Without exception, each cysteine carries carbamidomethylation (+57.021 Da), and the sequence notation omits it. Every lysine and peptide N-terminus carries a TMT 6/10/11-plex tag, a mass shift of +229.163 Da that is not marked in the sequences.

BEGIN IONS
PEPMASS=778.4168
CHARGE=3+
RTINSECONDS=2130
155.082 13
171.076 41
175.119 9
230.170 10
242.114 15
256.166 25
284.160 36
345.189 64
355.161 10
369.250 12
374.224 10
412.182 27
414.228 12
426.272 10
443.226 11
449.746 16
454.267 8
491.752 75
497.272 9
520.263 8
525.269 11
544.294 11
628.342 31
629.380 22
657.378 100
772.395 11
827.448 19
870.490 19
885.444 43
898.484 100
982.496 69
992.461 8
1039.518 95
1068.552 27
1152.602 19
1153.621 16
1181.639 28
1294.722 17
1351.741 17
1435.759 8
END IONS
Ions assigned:
ion	m/z
y1 +R	175.12
y3 +P[Oxidation]G	345.19
y6 +P[Oxidation]GI	628.34
y8 +GS	772.40
y9 +P[Oxidation]	885.44
y9^2	443.23
y10 +P	982.50
y10^2	491.75
y11 +G	1039.52
y11^2	520.26
y12 +I	1152.60
y15 +P[Oxidation]GL	1435.76
b2 +GS	374.22
b4 +P[Oxidation]G	544.29
b5 +L	657.38
b7 +P[Oxidation]G	827.45
b8 +A	898.48
b10 +P[Oxidation]G	1068.55
b11 +L	1181.64
b12 +I	1294.72
b13 +G	1351.74
a5	629.38
a8	870.49
int GP	155.08
int P[Oxidation]G	171.08
int P[Oxidation]GA	242.11
int P[Oxidation]GL	284.16
int P[Oxidation]GAP[Oxidation]	355.16
int P[Oxidation]GAP[Oxidation]G	412.18
int P[Oxidation]GLIG	454.27
int P[Oxidation]GLP[Oxidation]GA	525.27
cleaved tag	230.17
Ranking:
  GSP[Oxidation]GLP[Oxidation]GAP[Oxidation]GLIGPP[Oxidation]GSP[Oxidation]GIP[Oxidation]GR | 0.75

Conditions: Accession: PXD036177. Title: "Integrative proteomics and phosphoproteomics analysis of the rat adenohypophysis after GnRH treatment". Sample origin: Rattus norvegicus. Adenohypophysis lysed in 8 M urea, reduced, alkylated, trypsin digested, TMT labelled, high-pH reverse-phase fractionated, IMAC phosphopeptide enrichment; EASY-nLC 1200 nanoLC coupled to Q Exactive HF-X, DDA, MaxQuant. Sample details: material: adenohypophysis; multiplexed conditions: negative control and GnRH (gonadorelin) treated. The proteins underwent trypsin digestion. Ions fragmented via HCD.